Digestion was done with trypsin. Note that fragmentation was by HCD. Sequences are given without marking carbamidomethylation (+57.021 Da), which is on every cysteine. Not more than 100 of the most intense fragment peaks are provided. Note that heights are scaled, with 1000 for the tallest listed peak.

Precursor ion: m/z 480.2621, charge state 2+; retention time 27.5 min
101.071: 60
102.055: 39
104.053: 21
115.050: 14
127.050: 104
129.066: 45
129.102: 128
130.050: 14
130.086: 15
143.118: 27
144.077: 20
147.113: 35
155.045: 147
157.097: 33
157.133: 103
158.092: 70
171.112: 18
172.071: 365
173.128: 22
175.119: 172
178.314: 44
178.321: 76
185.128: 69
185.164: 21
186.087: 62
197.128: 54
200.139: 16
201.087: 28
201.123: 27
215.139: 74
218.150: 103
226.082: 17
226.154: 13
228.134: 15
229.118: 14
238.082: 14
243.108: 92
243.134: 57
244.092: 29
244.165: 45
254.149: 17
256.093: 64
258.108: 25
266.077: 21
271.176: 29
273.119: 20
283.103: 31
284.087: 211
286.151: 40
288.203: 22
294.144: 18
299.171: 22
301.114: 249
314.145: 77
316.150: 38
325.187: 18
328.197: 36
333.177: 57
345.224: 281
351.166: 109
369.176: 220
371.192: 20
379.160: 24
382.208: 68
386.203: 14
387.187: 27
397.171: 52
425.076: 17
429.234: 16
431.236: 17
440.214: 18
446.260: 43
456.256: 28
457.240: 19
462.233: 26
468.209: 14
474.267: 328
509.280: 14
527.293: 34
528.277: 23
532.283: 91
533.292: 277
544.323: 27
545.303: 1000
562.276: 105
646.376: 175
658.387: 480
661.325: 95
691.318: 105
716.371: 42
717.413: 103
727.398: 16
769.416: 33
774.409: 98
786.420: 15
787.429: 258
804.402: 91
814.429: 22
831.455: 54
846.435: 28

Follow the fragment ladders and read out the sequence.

Neutral precursor mass: 958.510 Da, from m/z 480.2621 at charge 2+.

Reading the y ions from the C-terminus, with water plus a proton (19.018) as the start:
y1 147.113: +128.095 = K
y2 218.150: +71.037 = A
y3 333.177: +115.027 = D
y4 446.260: +113.083 = L/I
y5 533.292: +87.032 = S
y6 646.376: +113.084 = L/I
y7 717.413: +71.037 = A
y8 831.455: +114.042 = N
From the last y ion to the intact peptide (MH+): 128.06 = a gap, perhaps Q, or A + G

Beginning at a proton (1.007), read the b ions from the N-terminus:
b 129.066: +128.059 = a gap, perhaps Q, or A + G
b 243.108: +114.042 = N
b 314.145: +71.037 = A

These singly charged ions give only part of the sequence: <128.059>NALSLDAK. L stands for leucine or isoleucine, which have the same mass.

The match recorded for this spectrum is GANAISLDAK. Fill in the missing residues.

GA accounts for the 128.059 gap (calc. 128.059).
Whole peptide: calculated 958.508 Da, measured 958.510.

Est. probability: 99%
Fragment matches: a2 (101.071); b2 (129.066); y1-H2O (129.102); y1-NH3 (130.086); y1 (147.113); y2-H2O (200.139); y2-NH3 (201.123); y2 (218.150); b3-NH3 (226.082); b3 (243.108); a4 (286.151); b4 (314.145); y3-NH3 (316.150); y3 (333.177); y4-NH3 (429.234); y4 (446.260); y5 (533.292); y6 (646.376); y7 (717.413); y8-NH3 (814.429); y8 (831.455)
Likely interfering peptide: GNELAEGIR (2+), giving b2 (172.071); y1 (175.119); y2 (288.203); b3 (301.114); y3 (345.224); y4 (474.267); y5 (545.303); y6 (658.387); y7 (787.429)